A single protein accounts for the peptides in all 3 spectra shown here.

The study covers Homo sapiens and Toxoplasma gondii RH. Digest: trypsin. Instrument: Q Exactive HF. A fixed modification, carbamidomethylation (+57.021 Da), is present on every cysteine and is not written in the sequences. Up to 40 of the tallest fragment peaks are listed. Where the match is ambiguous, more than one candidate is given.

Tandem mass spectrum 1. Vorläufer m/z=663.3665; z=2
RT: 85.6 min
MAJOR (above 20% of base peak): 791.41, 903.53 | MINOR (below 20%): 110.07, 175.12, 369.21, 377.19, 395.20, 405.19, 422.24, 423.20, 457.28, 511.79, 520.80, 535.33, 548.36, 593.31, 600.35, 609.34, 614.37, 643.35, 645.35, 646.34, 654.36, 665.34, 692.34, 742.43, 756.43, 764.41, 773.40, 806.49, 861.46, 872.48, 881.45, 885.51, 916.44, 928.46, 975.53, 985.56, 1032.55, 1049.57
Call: EGVHPTAVIAGFK
Chance of being right: 99%
Other candidates: none found
Peaks accounted for:
y4: 422.24
y5: 535.33
y8: 806.49
y9: 903.53
y10(2+): 520.80
b4: 423.20
b7: 692.34
b8: 791.41
b10: 975.53
b11: 1032.55
y10-18(2+): 511.79
b4-18: 405.19
b8-18: 773.40
a4: 395.20
parent-18(2+): 654.36
internal-PTAV: 369.21
imm. H: 110.07

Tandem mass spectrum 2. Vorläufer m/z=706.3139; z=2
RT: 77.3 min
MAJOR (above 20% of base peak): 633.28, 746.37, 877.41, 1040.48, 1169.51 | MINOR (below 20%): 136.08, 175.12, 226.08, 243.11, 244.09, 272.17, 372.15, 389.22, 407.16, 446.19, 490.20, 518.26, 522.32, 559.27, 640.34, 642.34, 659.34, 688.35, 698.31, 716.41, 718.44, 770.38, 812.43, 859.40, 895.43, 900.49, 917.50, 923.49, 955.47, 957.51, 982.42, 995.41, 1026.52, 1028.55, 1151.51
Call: GANEYMLDEVDR
Chance of being right: 99%
Other candidates: none found
Peaks accounted for:
y1: 175.12
y3: 389.22
y4: 518.26
y5: 633.28
y6: 746.37
y7: 877.41
y8: 1040.48
y9: 1169.51
b3: 243.11
b4: 372.15
y7-18: 859.40
y9-18: 1151.51
b3-17: 226.08
internal-NE: 244.09
internal-NEY: 407.16
imm. Y: 136.08

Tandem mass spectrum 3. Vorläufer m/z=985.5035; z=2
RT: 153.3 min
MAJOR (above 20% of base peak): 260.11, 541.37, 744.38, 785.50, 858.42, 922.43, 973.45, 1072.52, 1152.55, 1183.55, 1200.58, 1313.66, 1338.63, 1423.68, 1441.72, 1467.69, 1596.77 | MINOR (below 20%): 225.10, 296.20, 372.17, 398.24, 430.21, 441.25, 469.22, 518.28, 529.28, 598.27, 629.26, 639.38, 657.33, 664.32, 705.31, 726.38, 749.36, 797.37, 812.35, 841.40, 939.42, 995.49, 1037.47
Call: MQLGVQIQVDNPEELEK
Chance of being right: 99%
Other candidates: none found
Peaks accounted for:
y4: 518.28
y6: 744.38
y7: 858.42
y8: 973.45
y9: 1072.52
y10: 1200.58
y11: 1313.66
y12: 1441.72
b2: 260.11
b4: 430.21
b5: 529.28
b6: 657.33
y6-18: 726.38
y7-17: 841.40
y10-17: 1183.55
y12-18: 1423.68
internal-QLGV: 398.24
internal-PEELE: 598.27

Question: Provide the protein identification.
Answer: T-complex protein 1 subunit alpha (BN1205_025520, B9PHJ9, Toxoplasma gondii).

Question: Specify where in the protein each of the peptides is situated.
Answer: EGVHPTAVIAGFK (108-120), MQLGVQIQVDNPEELEK (244-260), GANEYMLDEVDR (377-388).

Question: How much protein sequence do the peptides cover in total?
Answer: 42 of 548 residues, which is 8%.